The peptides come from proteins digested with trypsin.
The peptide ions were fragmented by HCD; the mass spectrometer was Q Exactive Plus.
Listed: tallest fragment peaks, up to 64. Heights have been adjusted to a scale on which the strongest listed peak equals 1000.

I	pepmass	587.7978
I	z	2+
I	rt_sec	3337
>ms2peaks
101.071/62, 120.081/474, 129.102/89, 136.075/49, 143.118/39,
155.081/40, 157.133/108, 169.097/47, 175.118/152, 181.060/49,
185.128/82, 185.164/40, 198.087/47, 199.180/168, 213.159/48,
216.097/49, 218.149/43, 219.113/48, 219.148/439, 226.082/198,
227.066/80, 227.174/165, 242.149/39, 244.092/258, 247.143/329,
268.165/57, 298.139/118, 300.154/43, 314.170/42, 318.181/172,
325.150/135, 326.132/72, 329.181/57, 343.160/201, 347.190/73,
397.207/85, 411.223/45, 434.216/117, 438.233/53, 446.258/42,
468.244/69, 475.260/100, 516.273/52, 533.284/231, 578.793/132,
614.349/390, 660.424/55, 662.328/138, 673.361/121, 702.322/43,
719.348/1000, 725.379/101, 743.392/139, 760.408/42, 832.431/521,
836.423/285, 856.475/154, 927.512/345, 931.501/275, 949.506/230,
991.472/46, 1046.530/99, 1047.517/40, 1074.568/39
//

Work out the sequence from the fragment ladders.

The precursor ion (m/z 587.7978, charge 2+) has a neutral mass of 1173.581 Da.

Reading from the C-terminal end, the y series starts at water plus a proton (19.018):
y1 175.118: +156.100 = R
y3 434.216: +259.098 = tentatively C + R, or M + Q, order unknown
y4 533.284: +99.068 = V
y5 662.328: +129.044 = E
y6 719.348: +57.020 = G
y7 832.431: +113.083 = L/I
y8 931.501: +99.070 = V
y9 1046.530: +115.029 = D
Delta mass, final y ion to intact peptide (MH+): 128.06 = Q

b ladder, starting at 1.007 for a proton, read from the N-terminus:
b2 244.092: +243.085 = tentatively D + Q, or E + N, or G + W, order unknown
b3 343.160: +99.068 = V

What the steps support is QDVLGEV[259.098 Da]R; they leave the rest open. Read L as L or I.

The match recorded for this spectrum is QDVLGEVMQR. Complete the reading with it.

259.098 = MQ (calculated 259.099)
Its calculated mass is 1173.581 Da, and the precursor gives 1173.581.

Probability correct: 0.99
Annotated peaks: {"y1": 175.118, "y3": 434.216, "y4": 533.284, "y5": 662.328, "y6": 719.348, "y7": 832.431, "y8": 931.501, "y9": 1046.530, "b2": 244.092, "b3": 343.160, "y6-NH3": 702.322, "b2-H2O": 226.082, "b2-NH3": 227.066, "b3-H2O": 325.150, "b3-NH3": 326.132, "b4-H2O": 438.233, "a1": 101.071, "a2": 216.097, "p-H2O++": 578.793, "VL-CO internal": 185.164, "VL internal": 213.159, "LGE internal": 300.154}